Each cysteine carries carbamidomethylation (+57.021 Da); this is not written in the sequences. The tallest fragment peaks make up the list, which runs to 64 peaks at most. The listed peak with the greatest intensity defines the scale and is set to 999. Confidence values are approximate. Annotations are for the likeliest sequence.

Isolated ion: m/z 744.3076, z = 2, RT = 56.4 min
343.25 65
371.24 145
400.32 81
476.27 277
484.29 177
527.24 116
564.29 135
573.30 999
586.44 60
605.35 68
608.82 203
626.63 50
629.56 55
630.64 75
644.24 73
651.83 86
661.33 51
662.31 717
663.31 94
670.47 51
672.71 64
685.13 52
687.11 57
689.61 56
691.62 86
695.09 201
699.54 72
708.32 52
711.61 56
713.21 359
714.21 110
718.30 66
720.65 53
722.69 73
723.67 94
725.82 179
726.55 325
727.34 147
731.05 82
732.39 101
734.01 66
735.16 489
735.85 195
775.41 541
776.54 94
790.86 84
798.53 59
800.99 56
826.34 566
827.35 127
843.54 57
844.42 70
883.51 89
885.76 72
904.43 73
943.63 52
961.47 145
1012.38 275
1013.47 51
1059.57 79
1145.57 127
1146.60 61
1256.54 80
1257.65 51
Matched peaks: {"573.30": "y11++", "662.31": "y6", "826.34": "b8", "775.41": "y7", "735.16": "precursor-H2O++", "713.21": "b7", "476.27": "y4", "1012.38": "b10", "608.82": "y12++", "961.47": "y9", "827.35": "b8 13C", "1145.57": "y11", "527.24": "b5", "714.21": "b7 13C", "776.54": "y7 13C", "663.31": "y6 13C", "883.51": "b9", "1256.54": "b12", "904.43": "y8", "644.24": "y6-H2O", "605.35": "y5", "1146.60": "y11 13C", "1013.47": "b10 13C", "1257.65": "b12 13C"}
Peptide call: [Gln->pyro-Glu]-QCAPSGEIGEDEGR 0.99
Mods: cyclisation to pyroglutamate on the N-terminus
Molecular formula: C58H90N18O26S
Bond coverage: 9 of 13
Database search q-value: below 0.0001
Residues whose order the peaks leave open: Q1-C2, P4-S5, D11-E12, G13-R14

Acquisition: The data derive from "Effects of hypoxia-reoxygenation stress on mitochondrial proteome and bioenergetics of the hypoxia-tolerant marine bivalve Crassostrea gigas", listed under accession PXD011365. The sample was sourced from Magallana gigas. The sample: material: gill mitochondria; extract: phosphoprotein-enriched mitochondrial proteins. Peptides were generated by digestion with trypsin. Which fragmentation method? CID. Expect fragment mass errors of up to 0.5 m/z.